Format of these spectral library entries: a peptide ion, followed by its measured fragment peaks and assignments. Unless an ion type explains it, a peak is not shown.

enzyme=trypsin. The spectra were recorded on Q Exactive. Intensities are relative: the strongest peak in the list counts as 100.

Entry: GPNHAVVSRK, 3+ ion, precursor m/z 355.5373
-----
m/z 129.102 height 11 annotation y1-H2O
m/z 155.082 height 3 annotation b2
m/z 349.164 height 3 annotation int(PNH)
m/z 349.863 height 4 annotation parent-NH3^3
m/z 373.220 height 4 annotation y3-NH3
m/z 390.247 height 25 annotation y3
m/z 420.199 height 3 annotation int(PNHA)
m/z 477.222 height 6 annotation b5
m/z 489.315 height 42 annotation y4
m/z 548.293 height 40 annotation a6
m/z 576.291 height 11 annotation b6
m/z 588.382 height 11 annotation y5
m/z 659.423 height 8 annotation y6
m/z 796.480 height 6 annotation y7
m/z 893.500 height 7 annotation y8-NH3
m/z 910.524 height 24 annotation y8
m/z 1007.572 height 28 annotation y9
m/z 1064.595 height 100 annotation parent
-----
Match probability: 0.99

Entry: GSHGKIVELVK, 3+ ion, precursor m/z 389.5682
-----
m/z 130.086 height 12 annotation y1-NH3
m/z 147.113 height 11 annotation y1
m/z 246.182 height 5 annotation y2
m/z 264.110 height 3 annotation b3-H2O
m/z 282.120 height 4 annotation b3
m/z 342.205 height 3 annotation int(IVE)
m/z 359.267 height 3 annotation y3
m/z 467.239 height 5 annotation b5
m/z 470.298 height 3 annotation y4-H2O
m/z 488.311 height 9 annotation y4
m/z 587.377 height 8 annotation y5
m/z 651.397 height 6 annotation a7
m/z 679.391 height 3 annotation b7
m/z 885.577 height 4 annotation y8
m/z 921.518 height 4 annotation b9
m/z 1022.634 height 26 annotation y9
m/z 1109.669 height 7 annotation y10
m/z 1166.689 height 100 annotation parent
-----
Match probability: 0.99

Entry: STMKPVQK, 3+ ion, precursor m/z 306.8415
-----
m/z 129.103 height 100 annotation y1-H2O
m/z 130.087 height 8 annotation y1-NH3
m/z 147.113 height 9 annotation y1
m/z 161.092 height 16 annotation a2
m/z 171.077 height 3 annotation b2-H2O
m/z 189.087 height 8 annotation b2
m/z 257.161 height 15 annotation y2-H2O
m/z 258.145 height 23 annotation y2-NH3
m/z 275.172 height 11 annotation y2
m/z 325.187 height 9 annotation int(PVQ)
m/z 325.223 height 3 annotation int(KPV)
m/z 374.241 height 6 annotation y3
m/z 471.293 height 65 annotation y4
m/z 599.389 height 17 annotation y5
m/z 730.426 height 27 annotation y6
m/z 831.475 height 16 annotation y7
-----
Match probability: 0.99

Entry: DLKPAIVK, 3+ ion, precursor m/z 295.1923
-----
m/z 130.086 height 66 annotation y1-NH3
m/z 141.102 height 27 annotation int(PA-CO)
m/z 147.113 height 100 annotation y1
m/z 169.097 height 46 annotation int(PA)
m/z 180.137 height 8 annotation y3^2
m/z 185.129 height 7 annotation int(AI)
m/z 201.124 height 77 annotation a2
m/z 228.172 height 12 annotation y2-H2O
m/z 246.182 height 78 annotation y2
m/z 282.182 height 19 annotation int(PAI)
m/z 297.192 height 11 annotation int(KPA)
m/z 339.203 height 10 annotation b3-H2O
m/z 359.267 height 23 annotation y3
m/z 430.301 height 15 annotation y4
m/z 507.293 height 8 annotation b5-H2O
m/z 525.302 height 39 annotation b5
m/z 527.358 height 74 annotation y5
m/z 638.423 height 28 annotation y6-NH3
m/z 655.453 height 26 annotation y6
-----
Match probability: 0.99

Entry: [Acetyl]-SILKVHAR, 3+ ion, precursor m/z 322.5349
-----
m/z 130.050 height 8 annotation b1
m/z 175.119 height 47 annotation y1
m/z 246.158 height 17 annotation y2
m/z 279.520 height 13 annotation y7^3
m/z 383.216 height 31 annotation y3
m/z 418.777 height 30 annotation y7^2
m/z 482.284 height 86 annotation y4
m/z 610.381 height 83 annotation y5
m/z 723.461 height 100 annotation y6
-----
Match probability: 0.99